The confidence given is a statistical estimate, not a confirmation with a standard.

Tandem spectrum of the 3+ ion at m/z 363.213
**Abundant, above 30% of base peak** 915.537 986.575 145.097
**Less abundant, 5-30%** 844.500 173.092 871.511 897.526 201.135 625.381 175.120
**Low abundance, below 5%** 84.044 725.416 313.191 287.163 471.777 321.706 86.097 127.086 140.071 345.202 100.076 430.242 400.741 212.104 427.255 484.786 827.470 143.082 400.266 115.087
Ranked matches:
#1 TAATTPRITR (firm, 99%)
Modifications: none | Molecular formula: C45H82N16O15 | Monoisotopic mass: 1086.6146 Da | Cleavages seen: 5 of 9 | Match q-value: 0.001 | Protein: Neuron navigator 1 (NAV1, Q8NEY1) | Location: 1002-1011 | Species: Homo sapiens | Observed mass: 1086.617 Da | Residues the ladder does not order: P6-T9
Identified fragments: Imm-L/I (86.097) | internal AA-CO (115.087) | internal AA (143.082) | a2+ (145.097) | b2+ (173.092) | y1+ (175.120) | y5-NH3++ (313.191) | y5++ (321.706) | y9-H2O++ (484.786) | y5-NH3+ (625.381) | y7-NH3+ (827.470) | y7+ (844.500) | y8-H2O+ (897.526) | y8+ (915.537) | y9+ (986.575)

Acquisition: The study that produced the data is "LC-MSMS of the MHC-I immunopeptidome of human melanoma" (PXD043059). Sample origin: Homo sapiens. Keep in mind that nobody digested this sample with a protease before measuring it. Note that the instrument was orbitrap.